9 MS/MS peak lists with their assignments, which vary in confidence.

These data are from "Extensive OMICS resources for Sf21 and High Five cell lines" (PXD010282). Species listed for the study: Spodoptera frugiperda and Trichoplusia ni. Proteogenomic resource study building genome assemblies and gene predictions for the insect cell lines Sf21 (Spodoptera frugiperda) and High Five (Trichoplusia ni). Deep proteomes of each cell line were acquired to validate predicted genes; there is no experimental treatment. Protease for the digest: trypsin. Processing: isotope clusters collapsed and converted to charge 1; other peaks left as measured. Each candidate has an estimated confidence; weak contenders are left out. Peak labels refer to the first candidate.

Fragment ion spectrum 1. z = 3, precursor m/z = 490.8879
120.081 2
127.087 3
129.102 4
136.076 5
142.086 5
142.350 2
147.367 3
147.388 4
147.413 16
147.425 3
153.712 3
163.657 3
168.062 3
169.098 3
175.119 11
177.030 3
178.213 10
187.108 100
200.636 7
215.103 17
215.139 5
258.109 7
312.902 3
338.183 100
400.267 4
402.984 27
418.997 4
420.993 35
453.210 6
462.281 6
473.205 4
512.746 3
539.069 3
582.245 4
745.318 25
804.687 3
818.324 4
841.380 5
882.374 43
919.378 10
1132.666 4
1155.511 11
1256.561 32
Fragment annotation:
  175.12 y1
  338.18 y2
  453.21 y3
  582.25 y4
  745.32 y5
  882.37 y6
  1155.51 y9
  1256.56 y10
  215.10 b2
  187.11 a2
  136.08 immonium Y
Proposed peptide: DVTSSVHYEN(deam)YR, confident, 99%
Bond coverage: 8 of 11 | Measured neutral mass: 1469.642 Da | Order taken from the database: D1-V2, S4-V6

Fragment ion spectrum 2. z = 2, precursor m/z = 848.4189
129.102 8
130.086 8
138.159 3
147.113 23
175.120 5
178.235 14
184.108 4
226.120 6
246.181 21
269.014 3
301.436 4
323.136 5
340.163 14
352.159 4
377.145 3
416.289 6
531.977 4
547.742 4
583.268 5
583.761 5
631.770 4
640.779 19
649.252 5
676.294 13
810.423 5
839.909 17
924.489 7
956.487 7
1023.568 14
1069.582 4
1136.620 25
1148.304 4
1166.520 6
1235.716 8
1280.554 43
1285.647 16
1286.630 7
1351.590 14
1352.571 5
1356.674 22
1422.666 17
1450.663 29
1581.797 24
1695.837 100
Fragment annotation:
  147.11 y1
  246.18 y2
  416.29 y4
  956.49 y9
  1069.58 y10
  1285.65 y12
  1356.67 y13
  1581.80 y15
  340.16 b3
  1280.55 b12
  1351.59 b13
  1450.66 b14
  129.10 y1-18
  130.09 y1-17
  323.14 b3-17
  184.11 a2
  1422.67 a14
  839.91 precursor-17^2
  1695.84 precursor
  226.12 internal PQ
Proposed peptide: NPQATDLFGQADAVVK with a sodium ion in place of a proton (+21.982 Da); the site is not settled, fairly confident, 90%
Measured neutral mass: 1694.823 Da

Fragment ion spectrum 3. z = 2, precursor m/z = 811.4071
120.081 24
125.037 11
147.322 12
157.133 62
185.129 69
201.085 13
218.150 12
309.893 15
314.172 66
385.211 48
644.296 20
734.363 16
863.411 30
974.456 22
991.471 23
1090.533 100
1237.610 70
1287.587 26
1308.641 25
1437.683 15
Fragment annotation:
  218.15 y2
  734.36 y7
  863.41 y8
  991.47 y9
  1090.53 y10
  1237.61 y11
  1308.64 y12
  1437.68 y13
  185.13 b2
  314.17 b3
  385.21 b4
  974.46 y9-17
  157.13 a2
  120.08 immonium F
Proposed peptide: AIEAFVQESNSN(deam)IAK, tentative, 45%; alternatively AIEAFVQESN(deam)SNIAK, tentative, 45%
Same sequence; the site is what is uncertain.
Measured neutral mass: 1620.800 Da

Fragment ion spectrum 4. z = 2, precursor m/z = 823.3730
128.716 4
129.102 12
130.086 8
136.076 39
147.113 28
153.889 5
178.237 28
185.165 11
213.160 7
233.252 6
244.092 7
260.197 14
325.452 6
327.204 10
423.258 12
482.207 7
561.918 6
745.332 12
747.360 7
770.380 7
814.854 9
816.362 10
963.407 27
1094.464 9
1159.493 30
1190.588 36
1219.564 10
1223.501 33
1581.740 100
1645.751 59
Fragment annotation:
  147.11 y1
  260.20 y2
  423.26 y3
  745.33 b6
  816.36 b7
  963.41 b8
  482.21 b8^2
  1094.46 b9
  1223.50 b10
  129.10 y1-18
  130.09 y1-17
  1159.49 b10-64
  814.85 precursor-17^2
  1645.75 precursor
  136.08 immonium Y
Proposed peptide: (carb)-GMLREDAM(ox)MEYLK, leaning, 65%
Measured neutral mass: 1644.731 Da

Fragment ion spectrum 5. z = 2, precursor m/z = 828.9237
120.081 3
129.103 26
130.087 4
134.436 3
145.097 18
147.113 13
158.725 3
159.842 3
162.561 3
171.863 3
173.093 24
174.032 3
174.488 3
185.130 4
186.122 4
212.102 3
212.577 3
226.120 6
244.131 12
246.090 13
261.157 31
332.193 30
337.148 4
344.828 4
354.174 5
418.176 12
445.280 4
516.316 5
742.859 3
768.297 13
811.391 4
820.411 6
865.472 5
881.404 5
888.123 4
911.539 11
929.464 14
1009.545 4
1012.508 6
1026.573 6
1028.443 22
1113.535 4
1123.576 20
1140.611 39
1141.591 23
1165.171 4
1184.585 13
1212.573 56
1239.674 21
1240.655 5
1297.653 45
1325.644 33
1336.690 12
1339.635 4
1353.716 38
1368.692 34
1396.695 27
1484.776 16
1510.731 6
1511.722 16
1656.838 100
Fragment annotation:
  147.11 y1
  261.16 y2
  332.19 y3
  445.28 y4
  516.32 y5
  1026.57 y9
  1140.61 y10
  1239.67 y11
  1353.72 y12
  1484.78 y13
  173.09 b2
  418.18 b4
  768.30 b7
  1028.44 b9
  1212.57 b11
  1325.64 b12
  1396.70 b13
  1510.73 b14
  129.10 y1-18
  130.09 y1-17
  244.13 y2-17
  1009.55 y9-17
  1123.58 y10-17
  1336.69 y12-17
  145.10 a2
  1184.59 a11
  1368.69 a13
  820.41 precursor-17^2
  1656.84 precursor
  185.13 internal LA
  246.09 internal MN
  120.08 immonium F
Proposed peptide: TAMNVNDIFLAIANK with a sodium ion in place of a proton (+21.982 Da); the site is not settled, fairly confident, 90%
Measured neutral mass: 1655.833 Da

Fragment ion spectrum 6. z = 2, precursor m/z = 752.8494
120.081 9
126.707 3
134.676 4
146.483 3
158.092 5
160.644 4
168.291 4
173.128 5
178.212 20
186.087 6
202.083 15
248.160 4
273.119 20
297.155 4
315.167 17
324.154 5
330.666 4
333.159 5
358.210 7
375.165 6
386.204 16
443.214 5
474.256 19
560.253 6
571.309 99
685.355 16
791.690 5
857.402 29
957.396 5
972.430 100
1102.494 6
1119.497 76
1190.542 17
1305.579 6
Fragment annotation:
  248.16 y2
  474.26 y4
  571.31 y5
  685.36 y6
  857.40 y8
  972.43 y9
  1119.50 y10
  560.25 y10^2
  1190.54 y11
  315.17 b3
  386.20 b4
  297.16 b3-18
  173.13 a2
  358.21 a4
  158.09 internal NA-28
  186.09 internal NA
  202.08 internal SN
  273.12 internal SNA
  324.15 internal PPE
  333.16 internal NAF
  120.08 immonium F
Proposed peptide: ISNAFN(deam)GDNPPETK, confident, 99%
Bond coverage: 8 of 13 | Measured neutral mass: 1503.684 Da | Order taken from the database: I1-N3, G7-D8, P11-E12, T13-K14

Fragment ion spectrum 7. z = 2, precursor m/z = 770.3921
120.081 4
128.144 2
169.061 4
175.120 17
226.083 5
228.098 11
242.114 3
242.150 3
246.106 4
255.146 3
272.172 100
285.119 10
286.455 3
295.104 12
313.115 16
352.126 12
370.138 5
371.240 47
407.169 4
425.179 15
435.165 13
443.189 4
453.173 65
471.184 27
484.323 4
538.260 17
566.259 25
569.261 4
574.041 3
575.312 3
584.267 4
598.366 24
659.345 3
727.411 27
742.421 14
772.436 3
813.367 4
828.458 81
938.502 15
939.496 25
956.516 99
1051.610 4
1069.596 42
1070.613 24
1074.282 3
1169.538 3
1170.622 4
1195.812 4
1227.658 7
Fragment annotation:
  175.12 y1
  272.17 y2
  371.24 y3
  484.32 y4
  598.37 y5
  727.41 y6
  828.46 y7
  956.52 y8
  1069.60 y9
  1227.66 y11
  169.06 b2
  226.08 b3
  313.12 b4
  370.14 b5
  471.18 b6
  584.27 b7
  813.37 b9
  1169.54 b12
  255.15 y2-17
  938.50 y8-18
  939.50 y8-17
  295.10 b4-18
  352.13 b5-18
  453.17 b6-18
  566.26 b7-18
  285.12 a4
  443.19 a6
  228.10 internal SGT-18
  242.15 internal LQ
  246.11 internal SGT
Proposed peptide: AN(-nh3)GSGTLQTENIVPR, leaning, 70%
Measured neutral mass: 1538.770 Da

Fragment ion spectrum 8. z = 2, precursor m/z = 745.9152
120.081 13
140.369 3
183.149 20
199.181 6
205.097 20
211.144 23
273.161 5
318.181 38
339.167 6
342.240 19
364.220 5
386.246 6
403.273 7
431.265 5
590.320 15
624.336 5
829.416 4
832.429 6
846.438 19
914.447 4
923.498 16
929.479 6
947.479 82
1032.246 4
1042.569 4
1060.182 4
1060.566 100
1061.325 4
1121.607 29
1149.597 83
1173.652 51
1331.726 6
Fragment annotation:
  342.24 y3
  590.32 y5
  846.44 y7
  947.48 y8
  1060.57 y9
  1173.65 y10
  205.10 b2
  318.18 b3
  431.27 b4
  1149.60 b10
  829.42 y7-17
  929.48 y8-18
  1042.57 y9-18
  403.27 a4
  183.15 internal PI-28
  211.14 internal PI
  120.08 immonium F
Proposed peptide: FGLLLTQQPEPIL + a sodium ion in place of a proton (+21.982 Da) (site open), fairly confident, 90%
Measured neutral mass: 1489.816 Da

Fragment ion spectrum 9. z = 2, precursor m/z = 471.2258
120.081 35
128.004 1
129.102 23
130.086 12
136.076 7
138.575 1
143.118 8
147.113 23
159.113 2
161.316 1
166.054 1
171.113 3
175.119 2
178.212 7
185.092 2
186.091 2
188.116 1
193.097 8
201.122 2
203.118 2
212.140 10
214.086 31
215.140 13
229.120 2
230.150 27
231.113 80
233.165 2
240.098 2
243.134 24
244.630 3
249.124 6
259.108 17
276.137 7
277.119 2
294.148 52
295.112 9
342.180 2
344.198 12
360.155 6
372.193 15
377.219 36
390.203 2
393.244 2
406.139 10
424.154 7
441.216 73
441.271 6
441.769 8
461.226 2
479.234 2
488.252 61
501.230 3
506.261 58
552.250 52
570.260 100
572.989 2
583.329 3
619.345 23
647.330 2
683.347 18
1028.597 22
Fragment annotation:
  147.11 y1
  294.15 y2
  441.22 y3
  570.26 y4
  683.35 y5
  342.18 y5^2
  259.11 b2
  372.19 b3
  501.23 b4
  129.10 y1-18
  130.09 y1-17
  230.15 y2-64
  276.14 y2-18
  277.12 y2-17
  377.22 y3-64
  506.26 y4-64
  552.25 y4-18
  619.35 y5-64
  231.11 a2
  344.20 a3
  215.14 internal IE-28
  243.13 internal IE
  295.11 internal FM(ox)
  390.20 internal FIE
  424.15 internal EFM(ox)
  120.08 immonium F
Proposed peptide: (pyro)-EFIEFM(ox)K, leaning, 75%
Measured neutral mass: 940.437 Da